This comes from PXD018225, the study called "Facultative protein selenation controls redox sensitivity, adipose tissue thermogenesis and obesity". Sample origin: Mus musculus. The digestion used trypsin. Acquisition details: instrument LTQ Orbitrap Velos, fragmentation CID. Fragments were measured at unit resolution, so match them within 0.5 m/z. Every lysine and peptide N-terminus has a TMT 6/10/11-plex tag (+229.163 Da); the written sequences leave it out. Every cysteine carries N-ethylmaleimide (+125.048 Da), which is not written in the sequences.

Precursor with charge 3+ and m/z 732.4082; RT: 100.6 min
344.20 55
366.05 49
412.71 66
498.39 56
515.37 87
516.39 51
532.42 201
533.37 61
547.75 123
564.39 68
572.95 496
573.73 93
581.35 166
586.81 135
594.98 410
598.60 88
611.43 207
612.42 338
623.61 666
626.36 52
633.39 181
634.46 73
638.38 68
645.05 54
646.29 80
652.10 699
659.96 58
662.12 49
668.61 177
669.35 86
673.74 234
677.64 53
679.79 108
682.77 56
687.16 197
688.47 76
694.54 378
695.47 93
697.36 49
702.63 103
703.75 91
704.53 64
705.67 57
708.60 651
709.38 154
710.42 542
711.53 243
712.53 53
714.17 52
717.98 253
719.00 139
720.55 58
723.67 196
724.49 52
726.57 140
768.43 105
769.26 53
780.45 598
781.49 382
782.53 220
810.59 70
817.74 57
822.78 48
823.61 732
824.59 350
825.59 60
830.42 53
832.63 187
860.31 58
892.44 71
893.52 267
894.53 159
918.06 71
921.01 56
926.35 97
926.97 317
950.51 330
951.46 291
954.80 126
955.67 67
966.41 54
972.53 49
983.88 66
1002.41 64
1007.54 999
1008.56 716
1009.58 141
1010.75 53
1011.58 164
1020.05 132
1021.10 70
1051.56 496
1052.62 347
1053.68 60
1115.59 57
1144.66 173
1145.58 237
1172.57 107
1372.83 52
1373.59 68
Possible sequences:
#1 NPGLVLCHGGIFTPFLR [99%]
PTMs: only the fixed ones
Mass error: +4.7 ppm
Source protein: Peroxisomal leader peptide-processing protease (Tysnd1, Q9DBA6)
Neutral mass: 2194.203 Da
Residues whose order the peaks leave open: P2-G3, P14-F15, L16-R17
Peak assignments: 344.20 (b1), 498.39 (b3), 515.37 (y4-NH3), 532.42 (y4), 533.37 (y4 iso1), 572.95 (y10++), 594.98 (b8++), 611.43 (b4), 623.61 (b9++), 633.39 (y5), 634.46 (y5 iso1), 652.10 (b10++), 687.16 (y11++), 708.60 (b11++), 710.42 (b5), 711.53 (b5 iso1), 726.57 (precursor-H2O+++), 780.45 (y6), 781.49 (y6 iso1), 823.61 (b6 or b13-H2O++), 832.63 (b13++), 893.52 (y7), 894.53 (y7 iso1), 926.97 (y16++), 950.51 (y8), 954.80 (b15++), 1007.54 (y9), 1008.56 (y9 iso1), 1051.56 (b7), 1052.62 (b7 iso1), 1144.66 (y10)